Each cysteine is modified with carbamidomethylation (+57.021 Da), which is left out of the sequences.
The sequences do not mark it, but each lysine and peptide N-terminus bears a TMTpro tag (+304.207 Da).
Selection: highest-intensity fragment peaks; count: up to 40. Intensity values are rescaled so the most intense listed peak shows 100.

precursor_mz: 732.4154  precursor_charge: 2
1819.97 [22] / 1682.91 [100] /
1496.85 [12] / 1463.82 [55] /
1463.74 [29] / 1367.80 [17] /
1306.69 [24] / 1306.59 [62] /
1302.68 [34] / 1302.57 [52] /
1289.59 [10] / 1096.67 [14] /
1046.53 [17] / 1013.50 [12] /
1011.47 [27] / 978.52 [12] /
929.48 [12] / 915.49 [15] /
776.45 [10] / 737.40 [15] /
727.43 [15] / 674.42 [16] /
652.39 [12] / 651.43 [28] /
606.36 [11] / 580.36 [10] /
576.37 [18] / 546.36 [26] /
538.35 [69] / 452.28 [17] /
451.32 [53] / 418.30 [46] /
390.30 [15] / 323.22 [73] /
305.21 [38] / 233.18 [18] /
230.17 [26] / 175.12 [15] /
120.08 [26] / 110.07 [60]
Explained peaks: parent at 1463.82 | y1 at 451.32 | b1 at 418.30 | cleaved tag at 305.21 | F immonium at 120.08 | y6 at 1046.53 | y5 at 915.49 | b4 at 737.40 | a1 at 390.30 | y3 at 727.43 | b3 at 606.36 | y2 at 580.36
Sequence: LMGMFEK, probability 0.99
Mods: only the fixed ones
Molecular formula: C54[13C]14H112N10[15N]4O16S2
Intensity explained: 28%
Cleavages seen: 6 of 6
Organism: Rattus norvegicus
Observed mass: 1462.816 Da
Stretches of unproven order: none

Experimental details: The sample was taken from Rattus norvegicus. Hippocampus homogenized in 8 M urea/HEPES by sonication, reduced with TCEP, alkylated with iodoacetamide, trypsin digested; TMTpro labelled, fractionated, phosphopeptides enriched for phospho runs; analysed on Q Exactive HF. Recorded for this sample: material: hippocampus; time: aged (70 weeks old at start); tmt mix: ethanol gavage and water gavage rats; fraction: 19. The proteins had been digested by trypsin. What were the spectra measured on? Q Exactive HF.